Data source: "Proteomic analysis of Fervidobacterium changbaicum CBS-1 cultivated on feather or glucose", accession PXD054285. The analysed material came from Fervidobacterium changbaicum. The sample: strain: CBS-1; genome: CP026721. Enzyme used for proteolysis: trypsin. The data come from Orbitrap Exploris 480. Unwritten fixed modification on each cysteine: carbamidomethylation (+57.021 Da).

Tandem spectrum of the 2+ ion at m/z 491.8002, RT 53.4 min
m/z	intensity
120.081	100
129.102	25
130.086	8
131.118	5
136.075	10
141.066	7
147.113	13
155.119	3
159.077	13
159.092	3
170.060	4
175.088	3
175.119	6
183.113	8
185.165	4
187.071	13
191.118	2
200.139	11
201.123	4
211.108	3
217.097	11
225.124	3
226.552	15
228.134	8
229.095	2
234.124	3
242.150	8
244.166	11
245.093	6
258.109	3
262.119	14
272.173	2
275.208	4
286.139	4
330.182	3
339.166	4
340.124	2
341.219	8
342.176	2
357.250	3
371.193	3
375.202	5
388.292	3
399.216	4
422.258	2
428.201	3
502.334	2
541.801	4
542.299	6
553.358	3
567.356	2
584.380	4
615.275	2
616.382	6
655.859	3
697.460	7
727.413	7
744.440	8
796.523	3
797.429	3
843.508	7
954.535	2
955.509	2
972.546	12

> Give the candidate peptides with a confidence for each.
GEVIQVLPK
P(correct): 99%

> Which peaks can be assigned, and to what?
y1 (147.113); y2 (244.166); y3 (357.250); y5 (584.380); y6 (697.460); y7 (796.523); b2 (187.071); b3 (286.139); y1-H2O (129.102); y1-NH3 (130.086); y5-NH3 (567.356); a2 (159.077)
Further peaks fit a co-eluting peptide: FNLQEVQNNLKK [z=3] - b2 (262.119); y2 (275.208); b3 (375.202); y3 (388.292); y4 (502.334); y5 (616.382); y6 (744.440); y7 (843.508); y8 (972.546)